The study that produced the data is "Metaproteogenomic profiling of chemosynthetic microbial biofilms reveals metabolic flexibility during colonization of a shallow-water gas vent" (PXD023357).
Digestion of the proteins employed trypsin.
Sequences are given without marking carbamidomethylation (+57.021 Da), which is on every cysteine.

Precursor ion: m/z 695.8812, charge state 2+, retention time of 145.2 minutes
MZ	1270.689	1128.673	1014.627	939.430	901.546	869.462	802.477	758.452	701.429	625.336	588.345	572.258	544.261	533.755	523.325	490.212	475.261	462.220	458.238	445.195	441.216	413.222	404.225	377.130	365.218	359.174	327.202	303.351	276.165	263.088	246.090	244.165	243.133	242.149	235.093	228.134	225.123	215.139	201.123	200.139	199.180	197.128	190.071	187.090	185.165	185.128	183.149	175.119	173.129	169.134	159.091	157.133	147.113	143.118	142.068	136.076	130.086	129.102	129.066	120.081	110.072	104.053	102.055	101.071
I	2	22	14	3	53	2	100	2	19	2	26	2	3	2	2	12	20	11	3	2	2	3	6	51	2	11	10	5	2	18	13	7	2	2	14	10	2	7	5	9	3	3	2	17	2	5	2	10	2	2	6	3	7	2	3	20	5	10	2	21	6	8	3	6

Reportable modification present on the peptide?
No modifications to list.

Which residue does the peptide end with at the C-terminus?
Arginine, i.e. R.

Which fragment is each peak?
175.119 = y1; 276.165 = y2; 404.225 = y3; 475.261 = y4; 588.345 = y5; 701.429 = y6; 802.477 = y7; 901.546 = y8; 1014.627 = y9; 1128.673 = y10; 263.088 = b2; 377.130 = b3; 490.212 = b4; 458.238 = y4-NH3; 572.258 = b5-NH3; 235.093 = a2; 462.220 = a4; 157.133 = int(IA-CO); 173.129 = int(VT-CO); 185.128 = int(IA); 197.128 = int(TL-H2O); 200.139 = int(NL-CO); 201.123 = int(VT); 215.139 = int(TL); 228.134 = int(NL); 246.090 = int(MN); 327.202 = int(NLV); 359.174 = int(MNL); 101.071 = imm. Q; 104.053 = imm. M

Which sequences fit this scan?
- MMNLVTLIAQTR (99%)

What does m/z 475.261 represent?
m/z: 475.261 | Ion: y4 | Description: the last 4 residues (AQTR), charge 1+

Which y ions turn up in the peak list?
y1, y2, y3, y4, y5, y6, y7, y8, y9 and y10.